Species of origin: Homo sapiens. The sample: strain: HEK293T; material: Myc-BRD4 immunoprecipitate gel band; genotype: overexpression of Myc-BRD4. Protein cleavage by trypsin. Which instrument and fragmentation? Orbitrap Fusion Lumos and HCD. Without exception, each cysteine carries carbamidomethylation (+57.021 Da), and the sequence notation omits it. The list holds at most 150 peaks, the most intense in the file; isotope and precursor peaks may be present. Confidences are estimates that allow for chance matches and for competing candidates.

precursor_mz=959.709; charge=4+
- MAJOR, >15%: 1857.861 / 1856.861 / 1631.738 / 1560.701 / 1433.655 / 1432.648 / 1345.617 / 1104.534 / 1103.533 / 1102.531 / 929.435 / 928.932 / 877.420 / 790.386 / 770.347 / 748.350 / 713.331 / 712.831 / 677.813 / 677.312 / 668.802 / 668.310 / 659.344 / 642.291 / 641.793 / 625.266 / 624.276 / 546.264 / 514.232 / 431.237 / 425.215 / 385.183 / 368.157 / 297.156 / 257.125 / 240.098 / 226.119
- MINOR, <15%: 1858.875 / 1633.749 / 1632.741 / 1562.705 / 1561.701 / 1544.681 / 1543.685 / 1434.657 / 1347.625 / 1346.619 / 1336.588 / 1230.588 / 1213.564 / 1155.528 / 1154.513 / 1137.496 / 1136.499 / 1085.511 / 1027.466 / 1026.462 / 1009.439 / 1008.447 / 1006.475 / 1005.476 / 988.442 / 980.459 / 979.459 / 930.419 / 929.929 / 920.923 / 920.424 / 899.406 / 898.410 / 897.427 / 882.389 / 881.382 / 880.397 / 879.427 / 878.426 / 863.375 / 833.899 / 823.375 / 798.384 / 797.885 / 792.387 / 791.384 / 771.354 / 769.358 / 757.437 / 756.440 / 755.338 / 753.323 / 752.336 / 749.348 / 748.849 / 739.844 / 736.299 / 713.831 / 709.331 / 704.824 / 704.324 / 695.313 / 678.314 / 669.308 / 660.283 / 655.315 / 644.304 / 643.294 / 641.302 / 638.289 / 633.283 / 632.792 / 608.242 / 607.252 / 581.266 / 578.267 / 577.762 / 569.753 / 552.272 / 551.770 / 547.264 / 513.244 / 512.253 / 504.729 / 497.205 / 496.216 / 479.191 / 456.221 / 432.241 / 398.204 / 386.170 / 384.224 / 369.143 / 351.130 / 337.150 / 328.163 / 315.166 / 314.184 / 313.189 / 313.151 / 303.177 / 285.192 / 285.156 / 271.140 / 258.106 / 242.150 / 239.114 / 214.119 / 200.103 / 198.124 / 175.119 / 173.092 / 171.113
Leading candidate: QEQQQQQQQQAAAVAAAATPQAQSS[+27.9949]QPQSMLDQQR, very likely; QEQQQQQQQQAAAVAAAATPQAQS[+27.9949]SQPQSMLDQQR, long shot
Modifications: formylation on S25
Matched intensity: 71%
Bonds covered: 25 of 34
Protein match: Bromodomain-containing protein 4 (BRD4, O60885)
Organism: Homo sapiens
Observed mass: 3834.807 Da
Order not fixed by the main ion series: Q1-E2, Q10-A18
Peaks accounted for for the leading candidate: 171.113 -> int. AV; 173.092 -> int. AT; 175.119 -> y1+; 198.124 -> int. PQ-CO; 200.103 -> int. QA; 214.119 -> int. AAA; 226.119 -> int. PQ; 240.098 -> b2-H2O+; 242.150 -> int. AAV; 257.125 -> int. QQ; 258.106 -> b2+; 271.140 -> int. QAA; 285.156 -> int. AAAA; 297.156 -> int. PQA; 303.177 -> y2+; 313.151 -> int. PQS; 313.189 -> int. AAAV; 315.166 -> int. AAAT; 328.163 -> int. QQA; 368.157 -> b3-H2O+; 369.143 -> b3-NH3+; 385.183 -> int. QQQ; 386.170 -> b3+; 398.204 -> int. ATPQ; 425.215 -> int. PQAQ; 431.237 -> y3+; 432.241 -> y3+ isotope; 456.221 -> int. QQQA; 496.216 -> b4-H2O+; 497.205 -> b4-NH3+; 513.244 -> int. QQQQ; 514.232 -> b4+; 546.264 -> y4+; 547.264 -> y4+ isotope; 551.770 -> y9++; 552.272 -> y9++ isotope; 624.276 -> b5-H2O+; 625.266 -> b5-NH3+; 642.291 -> b5+; 643.294 -> b5+ isotope; 659.344 -> y5+; 752.336 -> b6-H2O+; 753.323 -> b6-NH3+; 770.347 -> b6+; 771.354 -> b6+ isotope; 790.386 -> y6+; 791.384 -> y6+ isotope; 792.387 -> y6+ 2nd isotope; 877.420 -> y7+; 878.426 -> y7+ isotope; 879.427 -> y7+ 2nd isotope; 880.397 -> y15++; 881.382 -> b7-NH3+; 882.389 -> b7-NH3+ isotope; 898.410 -> b7+; 899.406 -> b7+ isotope; 920.424 -> y16-NH3++; 920.923 -> y16-NH3++ isotope; 928.932 -> y16++; 929.435 -> y16++ isotope; 929.929 -> y16++ 2nd isotope; 979.459 -> y17++; 988.442 -> y8-NH3+; 1005.476 -> y8+; 1006.475 -> y8+ isotope; 1008.447 -> b8-H2O+; 1009.439 -> b8-NH3+; 1026.462 -> b8+; 1027.466 -> b8+ isotope; 1085.511 -> y9-NH3+; 1102.531 -> y9+; 1103.533 -> y9+ isotope; 1104.534 -> y9+ 2nd isotope; 1136.499 -> b9-H2O+; 1137.496 -> b9-NH3+; 1154.513 -> b9+; 1213.564 -> y10-NH3+; 1230.588 -> y10+; 1336.588 -> b11-NH3+; 1345.617 -> y11+; 1346.619 -> y11+ isotope; 1347.625 -> y11+ 2nd isotope; 1432.648 -> y12+; 1433.655 -> y12+ isotope; 1434.657 -> y12+ 2nd isotope; 1543.685 -> y13-NH3+; 1544.681 -> y13-NH3+ isotope; 1560.701 -> y13+; 1561.701 -> y13+ isotope; 1562.705 -> y13+ 2nd isotope; 1631.738 -> y14+; 1632.741 -> y14+ isotope; 1633.749 -> y14+ 2nd isotope; 1856.861 -> y16+; 1857.861 -> y16+ isotope; 1858.875 -> y16+ 2nd isotope